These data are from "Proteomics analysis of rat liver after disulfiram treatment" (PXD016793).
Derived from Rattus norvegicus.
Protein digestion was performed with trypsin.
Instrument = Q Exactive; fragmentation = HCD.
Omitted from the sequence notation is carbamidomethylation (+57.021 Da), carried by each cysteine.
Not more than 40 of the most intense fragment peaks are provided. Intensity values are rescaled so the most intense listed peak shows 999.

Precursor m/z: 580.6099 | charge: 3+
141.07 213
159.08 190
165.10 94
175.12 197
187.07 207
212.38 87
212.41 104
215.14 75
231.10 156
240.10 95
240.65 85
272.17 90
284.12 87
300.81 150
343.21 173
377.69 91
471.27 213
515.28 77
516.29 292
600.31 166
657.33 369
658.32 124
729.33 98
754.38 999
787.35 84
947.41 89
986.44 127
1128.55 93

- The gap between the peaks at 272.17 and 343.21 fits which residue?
  Taking the difference yields 71.04, in agreement with alanine (A), residue mass 71.04.

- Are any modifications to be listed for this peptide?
  Modifications to report: none.

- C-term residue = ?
  R, arginine.

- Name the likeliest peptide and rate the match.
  {"ADGEKVEEQPGEQAPR": "99%"}

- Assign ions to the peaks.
  159.08	a2
175.12	y1
187.07	b2
272.17	y2
284.12	int. PGE
343.21	y3
377.69	y7++
471.27	y4
600.31	b6
657.33	y6
729.33	b7
754.38	y7
986.44	b9